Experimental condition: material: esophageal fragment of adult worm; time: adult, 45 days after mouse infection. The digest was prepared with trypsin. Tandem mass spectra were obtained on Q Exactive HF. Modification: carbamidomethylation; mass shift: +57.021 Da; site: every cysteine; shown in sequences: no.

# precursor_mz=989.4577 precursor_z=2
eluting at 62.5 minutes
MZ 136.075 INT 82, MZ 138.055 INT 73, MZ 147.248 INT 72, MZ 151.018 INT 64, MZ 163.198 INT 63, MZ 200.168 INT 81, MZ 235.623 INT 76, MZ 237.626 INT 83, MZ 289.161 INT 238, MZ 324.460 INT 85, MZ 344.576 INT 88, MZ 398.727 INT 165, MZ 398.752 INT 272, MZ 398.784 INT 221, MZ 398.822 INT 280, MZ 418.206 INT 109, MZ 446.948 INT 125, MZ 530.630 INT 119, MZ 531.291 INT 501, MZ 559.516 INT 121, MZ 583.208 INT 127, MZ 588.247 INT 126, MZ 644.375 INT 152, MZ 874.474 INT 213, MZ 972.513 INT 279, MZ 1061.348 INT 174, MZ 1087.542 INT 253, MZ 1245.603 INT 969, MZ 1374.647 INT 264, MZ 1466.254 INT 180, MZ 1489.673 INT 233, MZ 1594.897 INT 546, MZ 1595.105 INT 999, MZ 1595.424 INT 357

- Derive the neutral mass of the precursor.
  That works out to 1976.901 Da: (m/z − 1.00728) × 2.

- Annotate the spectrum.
  289.161 (y2), 418.206 (y3), 531.291 (y4), 644.375 (y5), 972.513 (y8), 1087.542 (y9), 1245.603 (y11), 1374.647 (y12), 1489.673 (y13)

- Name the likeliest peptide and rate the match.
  {"LDLM(ox)DEGTDAQEILENR": "99%"}

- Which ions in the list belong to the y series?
  y2, y3, y4, y5, y8, y9, y11, y12 and y13.

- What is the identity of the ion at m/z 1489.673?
  m/z 1489.673 corresponds to y13, i.e. the last 13 residues (DEGTDAQEILENR), charge 1+.